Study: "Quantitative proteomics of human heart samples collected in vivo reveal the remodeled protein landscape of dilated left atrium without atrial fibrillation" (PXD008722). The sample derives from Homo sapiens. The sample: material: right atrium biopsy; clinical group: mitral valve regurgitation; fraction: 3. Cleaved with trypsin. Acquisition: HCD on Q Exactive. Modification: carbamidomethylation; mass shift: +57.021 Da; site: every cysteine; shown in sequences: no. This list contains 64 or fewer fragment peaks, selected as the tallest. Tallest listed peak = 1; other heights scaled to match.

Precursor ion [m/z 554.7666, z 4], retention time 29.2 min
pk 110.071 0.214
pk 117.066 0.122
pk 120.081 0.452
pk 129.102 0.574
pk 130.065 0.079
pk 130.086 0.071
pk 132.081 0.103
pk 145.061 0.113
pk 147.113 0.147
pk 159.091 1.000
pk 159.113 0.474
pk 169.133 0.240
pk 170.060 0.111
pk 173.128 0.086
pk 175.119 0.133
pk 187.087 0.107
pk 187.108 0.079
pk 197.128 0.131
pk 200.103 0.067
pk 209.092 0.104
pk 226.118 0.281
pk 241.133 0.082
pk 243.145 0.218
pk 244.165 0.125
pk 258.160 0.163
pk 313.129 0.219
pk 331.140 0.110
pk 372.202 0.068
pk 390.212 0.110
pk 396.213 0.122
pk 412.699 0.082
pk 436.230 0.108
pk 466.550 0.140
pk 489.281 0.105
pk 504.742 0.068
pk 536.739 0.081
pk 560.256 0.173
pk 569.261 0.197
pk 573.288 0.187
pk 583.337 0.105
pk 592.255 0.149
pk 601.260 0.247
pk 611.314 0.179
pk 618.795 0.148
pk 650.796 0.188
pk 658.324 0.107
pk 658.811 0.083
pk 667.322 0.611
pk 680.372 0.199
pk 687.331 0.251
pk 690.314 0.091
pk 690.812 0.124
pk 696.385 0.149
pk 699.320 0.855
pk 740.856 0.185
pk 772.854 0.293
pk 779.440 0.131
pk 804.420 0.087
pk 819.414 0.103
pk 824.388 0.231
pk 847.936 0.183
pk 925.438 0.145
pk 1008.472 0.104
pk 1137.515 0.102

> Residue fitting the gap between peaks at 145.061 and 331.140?
The distance between the peaks is 186.079, which fits the residue mass of tryptophan (W), 186.079.

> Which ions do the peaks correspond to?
[(175.119, "y1 +R"), (436.230, "y3 +NF"), (573.288, "y4 +H"), (687.331, "y5 +N"), (824.388, "y6 +H"), (412.699, "y6++"), (925.438, "y7 +T"), (536.739, "y8++ +M(ox)"), (601.260, "y9++ +E"), (650.796, "y10++ +V"), (699.320, "y11++ +P"), (466.550, "y11+++"), (772.854, "y12++ +F"), (145.061, "b2 +GS"), (331.140, "b3 +W"), (819.414, "b7"), (1008.472, "y8-CH4SO"), (504.742, "y8-CH4SO++"), (1137.515, "y9-CH4SO"), (569.261, "y9-CH4SO++"), (592.255, "y9-H2O++"), (618.795, "y10-CH4SO++"), (667.322, "y11-CH4SO++"), (690.314, "y11-H2O++"), (690.812, "y11-NH3++"), (740.856, "y12-CH4SO++"), (313.129, "b3-H2O"), (117.066, "a2"), (169.133, "int. PV-CO"), (197.128, "int. PV"), (243.145, "int. NK"), (390.212, "int. NKF"), (489.281, "int. VNKF"), (110.071, "imm. H"), (120.081, "imm. F"), (159.091, "imm. W")]

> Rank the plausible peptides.
- GSWVNKFPVEM(ox)THNHNFR: confident